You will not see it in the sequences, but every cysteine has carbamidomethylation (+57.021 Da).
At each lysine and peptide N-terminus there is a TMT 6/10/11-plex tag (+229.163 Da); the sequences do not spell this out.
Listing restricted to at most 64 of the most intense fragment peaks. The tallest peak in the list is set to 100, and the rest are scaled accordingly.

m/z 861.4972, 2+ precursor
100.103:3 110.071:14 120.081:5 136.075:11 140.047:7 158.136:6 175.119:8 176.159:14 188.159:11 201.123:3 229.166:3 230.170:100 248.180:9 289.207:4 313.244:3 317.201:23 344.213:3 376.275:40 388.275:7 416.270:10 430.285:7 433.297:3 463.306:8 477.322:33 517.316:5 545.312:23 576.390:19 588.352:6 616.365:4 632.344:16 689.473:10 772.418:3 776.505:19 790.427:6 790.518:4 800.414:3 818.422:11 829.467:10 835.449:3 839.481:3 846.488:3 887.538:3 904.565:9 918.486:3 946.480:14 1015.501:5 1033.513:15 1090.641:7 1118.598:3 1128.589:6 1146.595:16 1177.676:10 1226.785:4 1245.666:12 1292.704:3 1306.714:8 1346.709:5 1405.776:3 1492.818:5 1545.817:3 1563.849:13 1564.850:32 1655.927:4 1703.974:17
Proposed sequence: SVESWQSLVTK
Confidence in the match: 99%
Also possible: none close
Modifications: only the fixed ones; Error: +1.9 ppm; Matched intensity: 66%; Backbone bonds with an ion: 10 of 10; Source protein: TRAPPC10/Trs130 N-terminal domain-containing protein (NEMVEDRAFT_v1g105297, A7S5C3); Residues: 167-177; Species: Nematostella vectensis; Neutral mass: 1720.980 Da; Order taken from the database: none
Fragment matches: 201.123 int(SL); 230.170 whole tag; 289.207 a1; 317.201 b1; 376.275 y1; 388.275 a2; 416.270 b2; 477.322 y2; 517.316 a3; 545.312 b3; 576.390 y3; 632.344 b4; 689.473 y4; 776.505 y5; 790.427 a5; 800.414 b5-H2O; 818.422 b5; 887.538 y6-NH3; 904.565 y6; 918.486 a6; 946.480 b6; 1015.501 b7-H2O; 1033.513 b7; 1090.641 y7; 1118.598 a8; 1128.589 b8-H2O; 1146.595 b8; 1177.676 y8; 1245.666 b9; 1306.714 y9; 1346.709 b10; 1405.776 y10

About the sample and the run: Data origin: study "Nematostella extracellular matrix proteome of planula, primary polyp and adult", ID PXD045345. Source organism: Nematostella vectensis. Experimental condition: material: decellularized mesoglea (extracellular matrix). Protease used: trypsin. The instrument used was Q Exactive.